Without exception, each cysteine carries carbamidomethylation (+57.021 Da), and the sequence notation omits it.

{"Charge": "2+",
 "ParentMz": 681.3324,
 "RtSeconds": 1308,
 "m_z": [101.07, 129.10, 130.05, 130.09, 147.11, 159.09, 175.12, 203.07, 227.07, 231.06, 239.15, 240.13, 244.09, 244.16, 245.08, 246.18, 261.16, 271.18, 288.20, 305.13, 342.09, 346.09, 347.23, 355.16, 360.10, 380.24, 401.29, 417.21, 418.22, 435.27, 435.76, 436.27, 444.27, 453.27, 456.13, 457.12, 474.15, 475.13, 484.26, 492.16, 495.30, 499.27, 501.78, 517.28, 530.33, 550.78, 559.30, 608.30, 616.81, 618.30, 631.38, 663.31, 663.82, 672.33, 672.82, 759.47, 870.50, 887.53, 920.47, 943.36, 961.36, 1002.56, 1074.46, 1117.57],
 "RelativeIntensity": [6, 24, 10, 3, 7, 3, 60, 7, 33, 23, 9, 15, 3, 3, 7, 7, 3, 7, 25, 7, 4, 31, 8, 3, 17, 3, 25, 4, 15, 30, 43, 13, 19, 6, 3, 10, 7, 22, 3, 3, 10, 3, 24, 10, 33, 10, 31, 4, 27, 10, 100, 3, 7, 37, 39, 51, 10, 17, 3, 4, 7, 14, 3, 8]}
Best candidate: [+42.0106]-SDDDQKTEIIR
Match confidence: 99%
Calculated monoisotopic mass: 1360.6470 Da; Precursor mass error: +2.4 ppm; Intensity explained: 81%; From protein: EF-hand domain-containing protein (PSYICH_LOCUS7317, A0A9P0CXV4)
Peak annotations:
Q immonium: 101.07
b1: 130.05
y1: 175.12
int. DD-CO: 203.07
b2-H2O: 227.07
int. DD: 231.06
int. DQ: 244.09
b2: 245.08
y2-NH3: 271.18
y2: 288.20
b3-H2O: 342.09
int. DDD: 346.09
b3: 360.10
y6^2: 380.24
y3: 401.29
y7-H2O^2: 435.27
y7-NH3^2: 435.76
y7^2: 444.27
b4-H2O: 457.12
int. DDDQ: 474.15
b4: 475.13
y8^2: 501.78
y4: 530.33
y9-NH3^2: 550.78
y9^2: 559.30
y10-NH3^2: 608.30
y10^2: 616.81
y5: 631.38
prec-H2O^2: 672.33
prec-NH3^2: 672.82
y6: 759.47
y7-NH3: 870.50
y7: 887.53
b8-H2O: 943.36
b8: 961.36
y8: 1002.56
b9: 1074.46
y9: 1117.57

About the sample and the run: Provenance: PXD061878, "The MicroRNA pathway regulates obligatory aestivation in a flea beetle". This one is from Psylliodes chrysocephalus. Sample conditions: material: whole body, adult females (pool of 4). The sample was digested using trypsin. Note that the data were acquired on Q Exactive with HCD fragmentation.